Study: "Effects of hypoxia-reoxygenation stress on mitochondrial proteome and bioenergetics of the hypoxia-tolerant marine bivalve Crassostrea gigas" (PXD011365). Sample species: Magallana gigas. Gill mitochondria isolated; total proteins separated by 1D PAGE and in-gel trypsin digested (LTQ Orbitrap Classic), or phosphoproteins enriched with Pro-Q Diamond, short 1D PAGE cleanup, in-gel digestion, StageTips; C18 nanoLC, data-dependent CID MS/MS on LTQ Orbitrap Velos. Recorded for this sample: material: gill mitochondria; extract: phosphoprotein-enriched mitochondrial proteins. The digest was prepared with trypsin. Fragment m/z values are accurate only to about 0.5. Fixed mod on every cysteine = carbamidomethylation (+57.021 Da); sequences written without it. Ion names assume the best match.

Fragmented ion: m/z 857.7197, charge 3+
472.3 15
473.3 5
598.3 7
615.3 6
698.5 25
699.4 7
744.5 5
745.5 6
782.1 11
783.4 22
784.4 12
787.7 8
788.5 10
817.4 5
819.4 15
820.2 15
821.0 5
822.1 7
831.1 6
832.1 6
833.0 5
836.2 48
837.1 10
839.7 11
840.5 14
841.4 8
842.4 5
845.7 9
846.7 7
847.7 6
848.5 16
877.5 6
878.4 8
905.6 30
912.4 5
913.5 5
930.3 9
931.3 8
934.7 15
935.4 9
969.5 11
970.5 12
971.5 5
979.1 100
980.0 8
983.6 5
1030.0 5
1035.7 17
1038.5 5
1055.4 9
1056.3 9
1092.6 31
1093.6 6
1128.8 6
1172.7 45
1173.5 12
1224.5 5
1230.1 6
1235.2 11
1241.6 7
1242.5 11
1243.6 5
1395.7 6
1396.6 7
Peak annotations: 819.4 -> y8, 788.5 -> y15^2, 905.6 -> y17^2, 979.1 -> y18^2, 1035.7 -> y19^2, 1092.6 -> y20^2, 1172.7 -> y21^2, 615.3 -> b5, 1056.3 -> b19^2, 782.1 -> y21^3 or b13-18^2, 820.2 -> b14^2 or y22^3
Candidate: INCNIFSFDYSGYGNSSGKPSEK [highly likely]
PTMs: only the fixed ones | Calculated monoisotopic mass: 2570.1384 Da | Share of listed intensity explained: 37% | Observed mass: 2570.137 Da